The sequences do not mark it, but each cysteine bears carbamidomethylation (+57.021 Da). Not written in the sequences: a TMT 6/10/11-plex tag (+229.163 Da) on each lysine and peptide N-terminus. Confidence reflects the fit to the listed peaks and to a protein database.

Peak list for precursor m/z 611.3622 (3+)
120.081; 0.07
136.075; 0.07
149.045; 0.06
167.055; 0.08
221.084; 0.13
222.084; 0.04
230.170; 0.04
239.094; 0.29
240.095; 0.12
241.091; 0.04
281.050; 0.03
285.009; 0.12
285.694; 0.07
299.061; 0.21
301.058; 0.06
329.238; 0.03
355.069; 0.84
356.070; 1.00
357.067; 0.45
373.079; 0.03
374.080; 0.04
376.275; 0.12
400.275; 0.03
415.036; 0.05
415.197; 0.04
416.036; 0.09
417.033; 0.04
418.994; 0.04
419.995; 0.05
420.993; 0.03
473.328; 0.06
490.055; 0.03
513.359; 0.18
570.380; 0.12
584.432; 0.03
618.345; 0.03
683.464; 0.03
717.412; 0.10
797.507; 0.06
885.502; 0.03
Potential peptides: {"GW[+31.9898]IVPAYTLPPK": "possible, 40%"}
Matched peaks:
376.275  y1
473.328  y2
570.380  y3
285.694  y3(2+)
683.464  y4
618.345  b3
717.412  b4
885.502  b6
136.075  imm. Y
230.170  whole tag

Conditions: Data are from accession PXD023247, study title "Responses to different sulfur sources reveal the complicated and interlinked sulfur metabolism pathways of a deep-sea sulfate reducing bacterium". Organism of origin: Oceanidesulfovibrio marinus. Sample details: run type: fraction series; strain: CS1; material: cells. Protease for the digest: trypsin. Instrument: Q Exactive Plus (fragmentation by HCD).